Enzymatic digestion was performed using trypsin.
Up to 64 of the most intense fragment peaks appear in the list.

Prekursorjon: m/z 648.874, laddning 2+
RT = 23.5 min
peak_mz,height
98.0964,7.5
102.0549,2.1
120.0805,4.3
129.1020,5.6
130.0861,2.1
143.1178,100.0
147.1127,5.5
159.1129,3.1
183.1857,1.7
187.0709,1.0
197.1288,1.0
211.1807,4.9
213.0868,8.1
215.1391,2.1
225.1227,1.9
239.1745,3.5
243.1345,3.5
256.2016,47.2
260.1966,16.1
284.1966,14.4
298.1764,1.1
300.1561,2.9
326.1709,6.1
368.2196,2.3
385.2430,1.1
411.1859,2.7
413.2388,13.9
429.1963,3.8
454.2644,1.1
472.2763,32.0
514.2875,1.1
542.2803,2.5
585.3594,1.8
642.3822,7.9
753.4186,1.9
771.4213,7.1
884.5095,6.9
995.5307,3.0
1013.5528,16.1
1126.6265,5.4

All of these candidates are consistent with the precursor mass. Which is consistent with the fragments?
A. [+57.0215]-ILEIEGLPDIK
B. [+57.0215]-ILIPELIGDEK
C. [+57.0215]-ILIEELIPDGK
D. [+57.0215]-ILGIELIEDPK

The answer is A. The b and y ion matches total 11 for A, 4 for B, 6 for C and 4 for D.

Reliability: 0.85
Fragment assignments: 143.1178 a1, 256.2016 a2, 472.2763 y4, 1013.5528 y9, 260.1966 y2, 284.1966 b2, 413.2388 b3, 213.0868 internal-PD, 642.3822 y6, 771.4213 y7, 884.5095 y8, 326.1709 internal-LPD, 129.1020 y1-H2O, 147.1127 y1, 1126.6265 y10, 429.1963 internal-EIEG, 243.1345 internal-LE, 995.5307 y9-H2O, 300.1561 internal-IEG, 215.1391 internal-LE-CO, 130.0861 y1-NH3, 102.0549 Imm-E, 753.4186 y7-H2O, 225.1227 internal-LE-H2O, 585.3594 y5, 454.2644 y4-H2O, 385.2430 a3, 187.0709 internal-EG